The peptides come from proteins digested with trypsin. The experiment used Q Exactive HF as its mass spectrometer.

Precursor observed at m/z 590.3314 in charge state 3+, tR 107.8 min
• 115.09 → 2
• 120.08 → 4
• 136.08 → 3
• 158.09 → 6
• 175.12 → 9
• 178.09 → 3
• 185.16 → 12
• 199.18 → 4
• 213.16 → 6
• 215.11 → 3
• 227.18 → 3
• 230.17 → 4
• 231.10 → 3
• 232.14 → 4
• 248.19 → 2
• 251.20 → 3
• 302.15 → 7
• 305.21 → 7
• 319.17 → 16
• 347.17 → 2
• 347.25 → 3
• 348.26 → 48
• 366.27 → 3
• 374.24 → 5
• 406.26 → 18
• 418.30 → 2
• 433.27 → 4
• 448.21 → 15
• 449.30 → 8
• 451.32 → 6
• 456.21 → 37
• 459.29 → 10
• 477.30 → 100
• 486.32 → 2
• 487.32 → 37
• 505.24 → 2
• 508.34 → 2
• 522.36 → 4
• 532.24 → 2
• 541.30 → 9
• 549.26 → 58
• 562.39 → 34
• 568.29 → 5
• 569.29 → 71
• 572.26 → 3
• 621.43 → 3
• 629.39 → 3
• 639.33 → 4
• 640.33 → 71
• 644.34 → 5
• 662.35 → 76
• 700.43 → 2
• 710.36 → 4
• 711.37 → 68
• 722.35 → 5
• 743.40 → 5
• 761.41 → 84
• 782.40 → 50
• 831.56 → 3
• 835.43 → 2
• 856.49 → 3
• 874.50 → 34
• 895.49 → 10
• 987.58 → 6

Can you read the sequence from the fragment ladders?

The precursor, m/z 590.3314 with charge state 3+, has neutral mass 1767.972 Da.

y ladder from the C-terminus, baseline water + proton = 19.018:
y1 175.12: +156.10 = R
y2 232.14: +57.02 = G
y3 319.17: +87.03 = S
y4 448.21: +129.04 = E
y5 549.26: +101.05 = T
y6 662.35: +113.09 = L/I
y7 761.41: +99.06 = V
y8 874.50: +113.09 = L/I
y9 987.58: +113.08 = L/I
From the final y ion to the full peptide (MH+): 781.40 = an unresolved gap

The b ladder begins at 1.007 (a proton) and is read from the N-terminus:
b1 456.21: +455.20 = C(+47.98) with the terminal +304.21
b2 569.29: +113.08 = L/I
b3 640.33: +71.04 = A
b4 711.37: +71.04 = A
b5 782.40: +71.03 = A
b6 895.49: +113.09 = L/I

For the matched peptide, [TMTpro]-C[Trioxidation]LAAALIVLTESGR, the calculated mass is 1767.973 Da. The mass differences alone cannot distinguish L from I.

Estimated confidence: 90%
Matched peaks: 158.09 is y1-NH3 | 175.12 is y1 | 185.16 is internal-IV-CO | 199.18 is internal-LI-CO | 213.16 is internal-IV | 215.11 is y2-NH3 | 227.18 is internal-LI | 231.10 is internal-TE | 232.14 is y2 | 302.15 is y3-NH3 | 305.21 is cleaved tag | 319.17 is y3 | 448.21 is y4 | 456.21 is b1 | 532.24 is y5-NH3 | 541.30 is a2 | 549.26 is y5 | 569.29 is b2 | 640.33 is b3 | 644.34 is y6-H2O | 662.35 is y6 | 711.37 is b4 | 743.40 is y7-H2O | 761.41 is y7 | 782.40 is b5 | 856.49 is y8-H2O | 874.50 is y8 | 895.49 is b6 | 987.58 is y9